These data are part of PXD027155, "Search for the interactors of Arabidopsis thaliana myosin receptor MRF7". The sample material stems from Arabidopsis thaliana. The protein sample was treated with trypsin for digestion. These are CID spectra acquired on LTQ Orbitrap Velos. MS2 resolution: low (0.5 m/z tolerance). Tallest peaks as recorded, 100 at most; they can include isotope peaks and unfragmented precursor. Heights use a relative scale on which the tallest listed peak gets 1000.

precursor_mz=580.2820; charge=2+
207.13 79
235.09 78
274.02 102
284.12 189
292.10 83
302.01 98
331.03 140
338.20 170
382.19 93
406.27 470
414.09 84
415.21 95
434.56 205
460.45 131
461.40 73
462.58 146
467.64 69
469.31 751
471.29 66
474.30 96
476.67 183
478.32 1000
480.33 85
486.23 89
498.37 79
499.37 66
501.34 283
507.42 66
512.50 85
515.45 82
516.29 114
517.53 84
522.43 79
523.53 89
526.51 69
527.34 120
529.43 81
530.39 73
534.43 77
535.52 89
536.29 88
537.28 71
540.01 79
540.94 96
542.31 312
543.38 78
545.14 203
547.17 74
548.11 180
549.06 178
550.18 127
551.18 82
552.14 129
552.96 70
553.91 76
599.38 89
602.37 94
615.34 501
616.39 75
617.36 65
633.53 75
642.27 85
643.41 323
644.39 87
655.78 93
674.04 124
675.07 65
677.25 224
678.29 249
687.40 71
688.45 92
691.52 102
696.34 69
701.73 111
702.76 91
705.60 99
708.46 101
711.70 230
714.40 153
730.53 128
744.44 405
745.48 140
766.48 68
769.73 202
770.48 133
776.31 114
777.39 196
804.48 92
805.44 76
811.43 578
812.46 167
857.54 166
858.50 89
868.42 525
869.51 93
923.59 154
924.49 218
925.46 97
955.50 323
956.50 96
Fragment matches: y8++ 478.32 | y6 811.43 | y7 868.42 | y4 615.34 | y6++ 406.27 | y8 955.50 | y3 501.34 | y2 338.20 | y6 iso1 812.46 | y5 714.40 | y8 iso1 956.50 | y7 iso1 869.51 | b7-NH3 642.27 | b3 292.10 | y4 iso1 616.39 | y5-H2O 696.34
ID: GFSGPVNYYR (confidence 0.99)
Modified residues: none | Error: +3.1 ppm | Explained intensity: 31% | Backbone bonds with an ion: 7 of 9 | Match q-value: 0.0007 | Precursor neutral mass: 1158.549 Da